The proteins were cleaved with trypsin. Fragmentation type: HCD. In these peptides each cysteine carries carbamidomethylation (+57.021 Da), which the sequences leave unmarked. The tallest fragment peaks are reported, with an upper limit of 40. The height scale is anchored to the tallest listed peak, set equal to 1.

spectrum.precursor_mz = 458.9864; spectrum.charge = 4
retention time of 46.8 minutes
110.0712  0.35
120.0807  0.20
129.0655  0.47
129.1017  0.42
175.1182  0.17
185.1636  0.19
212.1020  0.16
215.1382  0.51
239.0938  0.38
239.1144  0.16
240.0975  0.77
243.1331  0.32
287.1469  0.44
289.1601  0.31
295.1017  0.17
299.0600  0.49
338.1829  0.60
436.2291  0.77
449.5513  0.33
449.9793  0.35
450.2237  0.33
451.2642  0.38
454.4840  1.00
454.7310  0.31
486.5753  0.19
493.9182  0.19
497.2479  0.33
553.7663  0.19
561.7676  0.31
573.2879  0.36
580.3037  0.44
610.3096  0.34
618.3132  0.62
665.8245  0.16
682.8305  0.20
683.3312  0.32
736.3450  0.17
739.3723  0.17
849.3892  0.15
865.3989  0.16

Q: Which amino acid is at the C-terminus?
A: Arginine, R.

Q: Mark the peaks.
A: 175.12 (y1 +R), 289.16 (y2 +N), 736.35 (y5 +FHY), 865.40 (y6 +E), 497.25 (y7(2+) +K), 561.77 (y8(2+) +E), 618.31 (y9(2+) +L), 682.83 (y10(2+) +E), 739.37 (y11(2+) +L), 239.11 (b2-18), 240.10 (b2-17), 338.18 (b3-18), 451.26 (b4-18), 580.30 (b5-18), 454.48 (precursor-18(4+)), 454.73 (precursor-17(4+)), 215.14 (internal-LE-28), 243.13 (internal-LE), 110.07 (imm. H), 120.08 (imm. F), 683.33 (y10(2+) iso1)

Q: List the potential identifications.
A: QQVLELEKEFHYNR [99%]

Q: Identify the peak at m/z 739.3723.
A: m/z 739.3723 is due to y11(2+), that is, the last 11 residues (LELEKEFHYNR), charge 2+.

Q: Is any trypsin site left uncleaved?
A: 1: after K8.

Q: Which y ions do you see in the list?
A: y1, y2, y5, y6, y7, y8, y9, y10 and y11.

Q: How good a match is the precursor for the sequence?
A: The m/z calculates to 458.9877, so the error is -2.8 ppm.